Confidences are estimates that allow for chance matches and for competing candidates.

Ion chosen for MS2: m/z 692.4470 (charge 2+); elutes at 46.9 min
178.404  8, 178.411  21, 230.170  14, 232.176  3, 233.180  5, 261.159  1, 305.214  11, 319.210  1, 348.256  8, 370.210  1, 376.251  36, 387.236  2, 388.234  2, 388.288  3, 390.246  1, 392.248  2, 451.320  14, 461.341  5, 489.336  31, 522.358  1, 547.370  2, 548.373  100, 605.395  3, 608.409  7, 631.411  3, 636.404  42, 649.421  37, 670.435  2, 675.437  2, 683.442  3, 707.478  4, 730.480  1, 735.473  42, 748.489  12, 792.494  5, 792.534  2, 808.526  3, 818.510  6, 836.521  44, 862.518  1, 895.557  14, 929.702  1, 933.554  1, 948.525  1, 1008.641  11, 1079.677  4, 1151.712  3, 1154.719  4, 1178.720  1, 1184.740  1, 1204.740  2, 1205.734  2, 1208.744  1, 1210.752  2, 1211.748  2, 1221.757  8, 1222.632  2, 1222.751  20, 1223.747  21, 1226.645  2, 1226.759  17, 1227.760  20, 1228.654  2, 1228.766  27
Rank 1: [TMTpro]-ALFVTPK[TMTpro]
Conf.: 0.99
Modified residues: a TMTpro tag on the N-terminus and a TMTpro tag on K7
Elemental formula: C54[13C]14H112N10[15N]4O15
Mass error: +0.9 ppm
Explained intensity: 66%
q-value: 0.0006
Stretches of unproven order: none
Peak labels:
int(LF)	261.159
tag ion	305.214
a1	348.256
b1	376.251
y1	451.320
a2	461.341
b2	489.336
y2	548.373
a3	608.409
y3-H2O	631.411
b3	636.404
y3	649.421
precursor-H2O++	683.442
a4	707.478
y4-H2O	730.480
b4	735.473
y4	748.489
a5	808.526
b5-H2O	818.510
b5	836.521
y5	895.557
y6	1008.641

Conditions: The sample was taken from Homo sapiens. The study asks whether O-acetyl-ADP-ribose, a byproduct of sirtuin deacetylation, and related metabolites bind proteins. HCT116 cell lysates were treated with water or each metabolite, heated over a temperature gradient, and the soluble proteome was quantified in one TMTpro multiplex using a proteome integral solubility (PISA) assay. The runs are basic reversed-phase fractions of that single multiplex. Recorded for this sample: strain: HCT116; material: cell lysate; extract: soluble fraction after 48-58 °C heat gradient; multiplexed treatments: water control, O-acetyl-ADP-ribose, ADP-ribose, nicotinamide, NAD, AMP (1 mM each). The sample was digested using trypsin. Acquired on Orbitrap Fusion Lumos with HCD.